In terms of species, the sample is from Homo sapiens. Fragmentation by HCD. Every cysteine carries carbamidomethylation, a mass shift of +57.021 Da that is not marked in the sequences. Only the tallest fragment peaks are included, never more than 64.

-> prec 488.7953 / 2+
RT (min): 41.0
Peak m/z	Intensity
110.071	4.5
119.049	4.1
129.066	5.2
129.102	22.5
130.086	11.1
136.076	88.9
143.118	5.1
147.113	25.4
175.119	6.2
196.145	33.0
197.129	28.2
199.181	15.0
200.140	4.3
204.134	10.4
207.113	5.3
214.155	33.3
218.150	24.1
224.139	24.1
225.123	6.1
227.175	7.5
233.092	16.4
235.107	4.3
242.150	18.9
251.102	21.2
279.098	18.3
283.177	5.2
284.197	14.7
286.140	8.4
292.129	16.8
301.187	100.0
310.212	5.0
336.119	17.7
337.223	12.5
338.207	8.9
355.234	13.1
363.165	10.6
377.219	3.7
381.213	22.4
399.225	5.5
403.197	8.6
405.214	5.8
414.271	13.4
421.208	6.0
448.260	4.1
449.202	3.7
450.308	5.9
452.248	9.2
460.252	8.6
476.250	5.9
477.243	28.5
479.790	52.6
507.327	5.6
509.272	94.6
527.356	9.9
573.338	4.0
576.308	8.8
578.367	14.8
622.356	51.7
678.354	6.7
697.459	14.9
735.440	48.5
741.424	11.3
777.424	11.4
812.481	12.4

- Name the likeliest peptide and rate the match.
  1) QLLIGAYAK (prob. 0.99)

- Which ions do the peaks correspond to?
  129.066 internal-GA
129.102 y1-H2O
130.086 y1-NH3
136.076 imm. Y
147.113 y1
199.181 internal-LL-CO
200.140 y2-H2O
207.113 internal-AY-CO
214.155 a2
218.150 y2
224.139 b2-H2O
225.123 b2-NH3
227.175 internal-LL
235.107 internal-AY
242.150 b2
284.197 internal-LIG
292.129 internal-GAY
337.223 b3-H2O
338.207 b3-NH3
355.234 b3
363.165 internal-GAYA
381.213 y3
405.214 internal-IGAY
450.308 b4-H2O
452.248 y4
479.790 prec-H2O^2
507.327 b5-H2O
509.272 y5
578.367 b6-H2O
622.356 y6
735.440 y7
741.424 b7-H2O

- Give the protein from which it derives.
  T-complex protein 1 subunit eta (CCT7, Q99832), residues 432 to 440.

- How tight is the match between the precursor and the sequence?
  Theoretical m/z = 488.7949, thus error = +0.7 ppm.